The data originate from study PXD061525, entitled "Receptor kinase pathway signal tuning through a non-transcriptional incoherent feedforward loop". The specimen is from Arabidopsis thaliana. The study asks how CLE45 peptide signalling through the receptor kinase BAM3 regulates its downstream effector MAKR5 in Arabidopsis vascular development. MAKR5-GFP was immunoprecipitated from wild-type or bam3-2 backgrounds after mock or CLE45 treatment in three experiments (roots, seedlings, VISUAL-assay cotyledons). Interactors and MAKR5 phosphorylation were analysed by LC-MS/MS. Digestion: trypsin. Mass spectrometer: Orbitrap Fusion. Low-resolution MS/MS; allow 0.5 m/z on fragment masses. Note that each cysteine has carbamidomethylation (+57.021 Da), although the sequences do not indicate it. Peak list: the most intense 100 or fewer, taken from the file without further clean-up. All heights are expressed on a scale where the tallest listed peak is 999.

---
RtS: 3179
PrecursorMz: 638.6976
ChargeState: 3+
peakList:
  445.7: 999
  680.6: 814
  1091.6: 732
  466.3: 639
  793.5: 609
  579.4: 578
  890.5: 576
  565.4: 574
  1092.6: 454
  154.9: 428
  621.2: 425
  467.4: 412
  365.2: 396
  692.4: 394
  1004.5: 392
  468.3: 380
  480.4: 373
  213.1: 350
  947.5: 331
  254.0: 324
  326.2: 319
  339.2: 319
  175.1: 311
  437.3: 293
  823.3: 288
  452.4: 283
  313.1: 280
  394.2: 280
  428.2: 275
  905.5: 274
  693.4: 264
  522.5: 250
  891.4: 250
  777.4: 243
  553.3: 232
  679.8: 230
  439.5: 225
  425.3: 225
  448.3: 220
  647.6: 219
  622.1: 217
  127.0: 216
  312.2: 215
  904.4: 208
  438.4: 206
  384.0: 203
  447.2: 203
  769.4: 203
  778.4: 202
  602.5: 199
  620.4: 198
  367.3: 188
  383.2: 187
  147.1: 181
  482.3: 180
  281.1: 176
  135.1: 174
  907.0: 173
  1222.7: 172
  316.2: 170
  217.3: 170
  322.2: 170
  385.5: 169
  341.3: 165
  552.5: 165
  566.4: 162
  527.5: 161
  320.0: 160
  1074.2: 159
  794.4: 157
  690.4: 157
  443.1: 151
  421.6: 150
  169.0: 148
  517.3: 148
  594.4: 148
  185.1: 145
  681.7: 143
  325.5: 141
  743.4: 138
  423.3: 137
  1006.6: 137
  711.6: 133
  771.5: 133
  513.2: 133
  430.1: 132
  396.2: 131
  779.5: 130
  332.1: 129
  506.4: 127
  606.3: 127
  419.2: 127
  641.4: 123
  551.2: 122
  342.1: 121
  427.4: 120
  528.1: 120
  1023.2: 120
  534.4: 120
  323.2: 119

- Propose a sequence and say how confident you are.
  1) GPVILVLMSGGPIDVTFAK, 99%

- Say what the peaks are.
  147.1 is y1; 365.2 is y3; 466.3 is y4; 565.4 is y5; 680.6 is y6; 793.5 is y7; 890.5 is y8; 445.7 is y8++; 947.5 is y9; 1004.5 is y10; 1091.6 is y11; 1222.7 is y12; 154.9 is b2; 254.0 is b3; 367.3 is b4; 480.4 is b5; 579.4 is b6; 692.4 is b7; 448.3 is y4-H2O; 127.0 is a2; 566.4 is y5 M+1; 681.7 is y6 M+1; 794.4 is y7 M+1; 891.4 is y8 M+1; 1092.6 is y11 M+1

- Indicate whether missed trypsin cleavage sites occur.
  No site was missed.

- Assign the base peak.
  The signal at m/z 445.7 corresponds to y8++, namely the last 8 residues (PIDVTFAK), charge 2+.

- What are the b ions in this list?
  b2, b3, b4, b5, b6 and b7.

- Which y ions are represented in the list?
  y1, y3, y4, y5, y6, y7, y8, y9, y10, y11 and y12.